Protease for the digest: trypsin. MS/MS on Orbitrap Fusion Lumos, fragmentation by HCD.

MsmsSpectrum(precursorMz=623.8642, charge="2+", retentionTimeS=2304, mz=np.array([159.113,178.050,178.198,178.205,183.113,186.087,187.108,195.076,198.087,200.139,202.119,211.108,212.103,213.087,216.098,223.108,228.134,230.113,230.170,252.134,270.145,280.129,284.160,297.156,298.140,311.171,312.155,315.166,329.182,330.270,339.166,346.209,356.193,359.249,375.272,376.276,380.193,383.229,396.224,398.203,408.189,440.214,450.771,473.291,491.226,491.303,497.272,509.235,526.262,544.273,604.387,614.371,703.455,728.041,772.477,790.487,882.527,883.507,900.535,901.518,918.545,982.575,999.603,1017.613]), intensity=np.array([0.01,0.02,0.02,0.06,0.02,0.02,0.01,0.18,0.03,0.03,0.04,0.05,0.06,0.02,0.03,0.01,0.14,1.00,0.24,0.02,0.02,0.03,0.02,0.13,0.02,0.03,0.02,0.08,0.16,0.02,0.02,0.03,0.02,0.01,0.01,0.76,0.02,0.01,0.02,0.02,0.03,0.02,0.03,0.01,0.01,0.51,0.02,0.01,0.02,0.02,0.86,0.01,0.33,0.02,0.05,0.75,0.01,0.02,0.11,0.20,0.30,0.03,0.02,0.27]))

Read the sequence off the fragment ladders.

A precursor at m/z 623.8642 with charge 2+ means a neutral mass of 1245.714 Da.

Beginning at water plus a proton (19.018), read the y ions from the C-terminus:
y1 376.276: +357.258 = K(+229.16)
y2 491.303: +115.027 = D
y3 604.387: +113.084 = L/I
y4 703.455: +99.068 = V
y5 790.487: +87.032 = S
y6 918.545: +128.058 = Q
y7 1017.613: +99.068 = V
From the last y ion to the whole peptide (MH+): 229.11 = possibly Q + T

Here is the b series, read from the N-terminus and starting from a proton (1.007):
b2 230.113: +229.106 = possibly Q + T
b3 329.182: +99.069 = V
b5 544.273: +215.091 = possibly N + T, or Q + S

So far the sequence reads <gap 229.106>VQSVLDK[TMT6plex], with masses in place of the unread parts. Mass does not tell L from I, so L stands for either.

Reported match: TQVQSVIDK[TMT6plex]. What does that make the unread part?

The gap of 229.106 is TQ, calculated 229.106.
The peptide's calculated mass is 1245.713 Da.

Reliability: 99%
Ions assigned:
ion	m/z
int. SV-CO	159.11
int. SV	187.11
int. QS-H2O	198.09
int. QV-CO	200.14
a2	202.12
b2-H2O	212.10
b2-NH3	213.09
int. QS	216.10
int. QV	228.13
b2	230.11
whole tag	230.17
int. VQS-H2O	297.16
b3-H2O	311.17
b3-NH3	312.16
int. VQS	315.17
b3	329.18
int. QVQ	356.19
y1-NH3	359.25
y1	376.28
b4-NH3	440.21
y6-H2O^2	450.77
y2-H2O	473.29
y2	491.30
b5-H2O	526.26
b5	544.27
y3	604.39
y4	703.46
y5-H2O	772.48
y5	790.49
y6-H2O	900.54
y6-NH3	901.52
y6	918.55
y7-H2O	999.60
y7	1017.61